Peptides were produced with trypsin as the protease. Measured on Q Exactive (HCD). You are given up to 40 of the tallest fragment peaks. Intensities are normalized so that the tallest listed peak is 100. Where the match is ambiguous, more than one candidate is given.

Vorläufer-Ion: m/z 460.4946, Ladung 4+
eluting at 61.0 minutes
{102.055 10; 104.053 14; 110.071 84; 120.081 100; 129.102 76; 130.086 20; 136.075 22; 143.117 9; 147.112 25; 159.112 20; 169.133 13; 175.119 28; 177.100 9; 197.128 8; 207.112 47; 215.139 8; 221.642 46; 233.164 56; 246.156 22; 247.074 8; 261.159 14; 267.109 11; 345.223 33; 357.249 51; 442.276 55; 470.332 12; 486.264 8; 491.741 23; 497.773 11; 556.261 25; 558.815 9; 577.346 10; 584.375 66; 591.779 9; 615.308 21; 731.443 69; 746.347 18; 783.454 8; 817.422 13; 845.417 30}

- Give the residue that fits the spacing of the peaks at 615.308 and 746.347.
  The residue mass of methionine (M) is 131.040, which matches the gap of 131.039.

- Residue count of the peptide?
  16 residues.

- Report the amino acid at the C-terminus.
  Arginine, written R.

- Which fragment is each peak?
  110.071 -> Imm-H, 442.276 -> y4, 221.642 -> y4²⁺, 345.223 -> y3, 845.417 -> b7, 175.119 -> y1, 556.261 -> b9²⁺, 491.741 -> b8²⁺, 246.156 -> y2, 615.308 -> b5, 746.347 -> b6, 104.053 -> Imm-M, 817.422 -> a7, 497.773 -> y9²⁺, 102.055 -> Imm-E, 591.779 -> b10²⁺, 486.264 -> b4

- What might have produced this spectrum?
    SRLEEMVHEASKPVAR (high, 99%)

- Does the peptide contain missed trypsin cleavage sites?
  The sequence shows 1: after R2.

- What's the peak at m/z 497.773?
  The annotation at m/z 497.773 is y9²⁺, which stands for the last 9 residues (HEASKPVAR), charge 2+.

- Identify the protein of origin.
  BUD13 homolog (anon-WO0118547.376, Q9VC60), residues 536 to 551.

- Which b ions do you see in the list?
  b4, b5, b6, b7, b8, b9 and b10.